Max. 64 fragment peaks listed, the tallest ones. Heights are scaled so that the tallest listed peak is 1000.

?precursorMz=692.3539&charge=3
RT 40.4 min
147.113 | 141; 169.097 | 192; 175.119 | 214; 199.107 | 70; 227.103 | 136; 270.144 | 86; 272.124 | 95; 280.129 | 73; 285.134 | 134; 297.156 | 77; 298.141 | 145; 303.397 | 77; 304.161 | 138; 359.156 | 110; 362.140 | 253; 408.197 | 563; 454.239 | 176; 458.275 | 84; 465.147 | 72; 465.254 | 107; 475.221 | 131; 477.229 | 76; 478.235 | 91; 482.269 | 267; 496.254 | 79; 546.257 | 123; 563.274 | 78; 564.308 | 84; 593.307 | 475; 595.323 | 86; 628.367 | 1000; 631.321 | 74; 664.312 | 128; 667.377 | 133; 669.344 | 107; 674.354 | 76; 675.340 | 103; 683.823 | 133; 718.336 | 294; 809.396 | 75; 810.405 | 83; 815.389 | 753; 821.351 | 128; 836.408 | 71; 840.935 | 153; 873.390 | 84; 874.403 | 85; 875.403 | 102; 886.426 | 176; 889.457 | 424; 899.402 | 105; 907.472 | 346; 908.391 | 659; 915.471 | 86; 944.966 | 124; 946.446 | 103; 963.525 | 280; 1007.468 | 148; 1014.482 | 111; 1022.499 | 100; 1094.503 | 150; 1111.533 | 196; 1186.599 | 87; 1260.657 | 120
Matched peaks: y1 +R 175.119, y2 +E 304.161, y6 718.336, y7 +P 815.389, y7(2+) 408.197, y8 +A 886.426, y10 +GA 1014.482, y11 +P 1111.533, y16(2+) 840.935, y17(2+) +P 889.457, y17(3+) 593.307, b2 +AP 169.097, b3 +E 298.141, b8 836.408, b13 1260.657, y11-NH3 1094.503, y18-H2O(2+) 944.966, b3-H2O 280.129, a3 270.144, internal PGAA 297.156, internal PPKTDK 667.377
Ranking: {"APEPPKTDKPGAAPPSTEER": 0.99}
Modified residues: none
Monoisotopic mass: 2074.0331 Da
Precursor mass error: +3.3 ppm
Bond coverage: 11 of 19
Taxon: Homo sapiens
Order not shown by the fragments: A1-P2, P5-D8, G11-A12, P15-E18

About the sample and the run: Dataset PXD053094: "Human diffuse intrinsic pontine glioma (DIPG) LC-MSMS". The sample was sourced from Homo sapiens. The sample: material: anti-Flag immunoprecipitate from whole-cell lysate; extract: Flag affinity pull-down, SDS-PAGE gel bands. Proteolytic enzyme: trypsin. Precursors were fragmented using HCD; instrument: Q Exactive HF.